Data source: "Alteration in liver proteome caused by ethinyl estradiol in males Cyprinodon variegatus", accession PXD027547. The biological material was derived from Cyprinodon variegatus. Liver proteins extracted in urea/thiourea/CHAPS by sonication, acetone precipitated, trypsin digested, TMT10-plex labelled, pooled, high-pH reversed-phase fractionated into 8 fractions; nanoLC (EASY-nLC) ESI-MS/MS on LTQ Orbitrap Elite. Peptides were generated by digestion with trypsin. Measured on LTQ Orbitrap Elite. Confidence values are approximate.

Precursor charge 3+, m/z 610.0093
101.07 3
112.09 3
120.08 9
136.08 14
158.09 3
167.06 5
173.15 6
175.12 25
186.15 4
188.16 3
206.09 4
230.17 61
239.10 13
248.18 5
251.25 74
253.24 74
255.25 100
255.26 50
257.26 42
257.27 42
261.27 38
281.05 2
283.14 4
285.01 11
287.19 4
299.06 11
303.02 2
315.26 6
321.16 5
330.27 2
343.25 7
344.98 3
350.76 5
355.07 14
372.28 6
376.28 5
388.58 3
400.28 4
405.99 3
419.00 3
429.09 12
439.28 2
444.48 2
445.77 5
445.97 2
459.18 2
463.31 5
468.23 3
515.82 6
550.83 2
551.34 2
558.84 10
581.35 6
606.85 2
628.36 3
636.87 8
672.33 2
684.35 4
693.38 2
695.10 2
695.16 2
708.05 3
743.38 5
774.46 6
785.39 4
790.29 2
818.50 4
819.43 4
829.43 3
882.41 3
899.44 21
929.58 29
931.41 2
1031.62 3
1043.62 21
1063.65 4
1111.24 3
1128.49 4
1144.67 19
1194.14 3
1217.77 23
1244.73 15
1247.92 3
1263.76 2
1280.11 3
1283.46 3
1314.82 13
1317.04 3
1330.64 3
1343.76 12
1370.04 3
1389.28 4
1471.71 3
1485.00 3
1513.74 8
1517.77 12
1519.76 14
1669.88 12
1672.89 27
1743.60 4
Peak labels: [(101.07, "imm(Q)"), (112.09, "imm(R-NH3)"), (120.08, "imm(F)"), (136.08, "imm(Y)"), (158.09, "y(1)-NH3"), (175.12, "y(1)"), (230.17, "intact tag"), (315.26, "a(1)"), (321.16, "y(2)-NH3"), (343.25, "b(1)"), (350.76, "b(2) 2+"), (468.23, "y(3)-NH3"), (628.36, "b(7)-NH3 2+"), (636.87, "b(7) 2+"), (684.35, "y(5)"), (743.38, "y(10) 2+"), (785.39, "y(6)"), (882.41, "y(7)-NH3"), (899.44, "y(7)"), (929.58, "b(4)"), (1043.62, "b(5)"), (1128.49, "y(9)"), (1144.67, "b(6)"), (1343.76, "b(8)")]
Proposed sequence: [TMT6plex]-LK[TMT6plex]NDNTQAFYR (confident)
Modified residues: a TMT 6/10/11-plex tag on the N-terminus and a TMT 6/10/11-plex tag on K2
Monoisotopic mass: 1827.0045 Da
Share of listed intensity explained: 26%
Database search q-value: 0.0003
Observed mass: 1827.006 Da